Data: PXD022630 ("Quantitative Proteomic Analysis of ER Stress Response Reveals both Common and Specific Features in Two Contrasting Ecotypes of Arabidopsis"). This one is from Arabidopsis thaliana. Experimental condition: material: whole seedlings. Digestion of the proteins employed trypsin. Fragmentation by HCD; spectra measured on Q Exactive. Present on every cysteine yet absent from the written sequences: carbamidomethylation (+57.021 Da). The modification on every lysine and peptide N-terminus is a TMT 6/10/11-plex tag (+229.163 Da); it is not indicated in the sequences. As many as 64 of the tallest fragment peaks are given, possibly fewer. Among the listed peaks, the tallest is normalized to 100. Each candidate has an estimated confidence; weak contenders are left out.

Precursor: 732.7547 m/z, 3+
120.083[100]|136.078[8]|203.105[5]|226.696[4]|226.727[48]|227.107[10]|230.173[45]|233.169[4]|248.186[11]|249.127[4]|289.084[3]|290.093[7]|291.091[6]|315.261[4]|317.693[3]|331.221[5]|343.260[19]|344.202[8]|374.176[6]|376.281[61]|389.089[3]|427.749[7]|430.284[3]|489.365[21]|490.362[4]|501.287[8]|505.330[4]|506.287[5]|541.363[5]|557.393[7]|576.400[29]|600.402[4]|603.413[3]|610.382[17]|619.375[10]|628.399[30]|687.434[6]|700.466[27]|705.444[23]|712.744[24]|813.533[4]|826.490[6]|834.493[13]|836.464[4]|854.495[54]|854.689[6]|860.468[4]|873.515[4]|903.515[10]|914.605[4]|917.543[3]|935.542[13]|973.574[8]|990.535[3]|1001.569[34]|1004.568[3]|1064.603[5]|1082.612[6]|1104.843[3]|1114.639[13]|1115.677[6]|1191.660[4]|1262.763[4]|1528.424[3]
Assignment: LPTSPEFLFTEESLK
How sure: 0.99
Mods: only the fixed ones | Calculated monoisotopic mass: 2195.2131 Da | Precursor mass error: +13.3 ppm | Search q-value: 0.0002 | Organism: Arabidopsis thaliana | Order not fixed by the main ion series: P2-T3, P5-E6
Fragment assignments:
120.083,imm. F
227.107,internal PE
230.173,tag ion
249.127,internal FT
315.261,a1
343.260,b1
374.176,internal PEF
376.281,y1
489.365,y2
490.362,y2 13C
541.363,b3
576.400,y3
600.402,a4
610.382,b4-H2O
628.399,b4
687.434,y4-H2O
705.444,y4
826.490,a6
834.493,y5
854.495,b6
935.542,y6
973.574,a7
1001.569,b7
1064.603,y7-H2O
1082.612,y7
1114.639,b8